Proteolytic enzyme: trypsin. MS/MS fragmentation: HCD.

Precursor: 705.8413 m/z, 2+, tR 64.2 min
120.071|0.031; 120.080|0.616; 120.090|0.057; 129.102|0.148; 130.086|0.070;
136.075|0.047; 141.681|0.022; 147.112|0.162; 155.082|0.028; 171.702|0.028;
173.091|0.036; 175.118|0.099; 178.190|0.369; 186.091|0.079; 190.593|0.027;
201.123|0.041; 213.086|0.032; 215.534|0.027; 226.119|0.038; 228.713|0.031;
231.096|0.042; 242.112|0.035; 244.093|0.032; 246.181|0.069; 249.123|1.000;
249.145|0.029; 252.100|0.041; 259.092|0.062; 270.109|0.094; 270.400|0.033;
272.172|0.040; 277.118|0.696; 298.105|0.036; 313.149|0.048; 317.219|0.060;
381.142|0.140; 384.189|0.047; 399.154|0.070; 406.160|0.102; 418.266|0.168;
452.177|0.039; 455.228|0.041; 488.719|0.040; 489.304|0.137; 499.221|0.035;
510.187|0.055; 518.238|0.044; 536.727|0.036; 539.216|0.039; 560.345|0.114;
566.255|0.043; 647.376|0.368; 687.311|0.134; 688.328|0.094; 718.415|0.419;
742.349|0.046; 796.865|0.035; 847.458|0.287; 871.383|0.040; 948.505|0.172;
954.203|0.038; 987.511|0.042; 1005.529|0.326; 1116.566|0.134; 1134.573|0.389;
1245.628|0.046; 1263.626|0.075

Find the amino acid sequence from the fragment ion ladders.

The precursor has m/z 705.8413 and charge 2+, which gives a neutral mass of 1409.668 Da.

y ladder as read from the C-terminus, with water plus a proton (19.018) as the base:
y1 147.112: +128.094 = K
y2 246.181: +99.069 = V
y3 317.219: +71.038 = A
y4 418.266: +101.047 = T
y5 489.304: +71.038 = A
y6 560.345: +71.041 = A
y7 647.376: +87.031 = S
y8 718.415: +71.039 = A
y9 847.458: +129.043 = E
y10 948.505: +101.047 = T
y11 1005.529: +57.024 = G
y12 1134.573: +129.044 = E
y13 1263.626: +129.053 = E
MH+ - last y ion: 147.05 = F

b series, reading in from the N-terminus, initial value a proton (1.007):
b2 277.118: +276.111 = possibly E + F
b3 406.160: +129.042 = E

So the match is FEEGTEASAATAVK, and its mass works out to 1409.667 Da.

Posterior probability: 99%
Marked peaks: F immonium (120.080), y1-H2O+ (129.102), y1-NH3+ (130.086), y1+ (147.112), internal-AT-H2O (155.082), internal-AT (173.091), y2+ (246.181), a2+ (249.123), internal-EE (259.092), b2+ (277.118), y3+ (317.219), b3+ (406.160), y4+ (418.266), y5+ (489.304), y6+ (560.345), y7+ (647.376), y8+ (718.415), y9+ (847.458), y10+ (948.505), y11-H2O+ (987.511), y11+ (1005.529), y12-H2O+ (1116.566), y12+ (1134.573), y13+ (1263.626)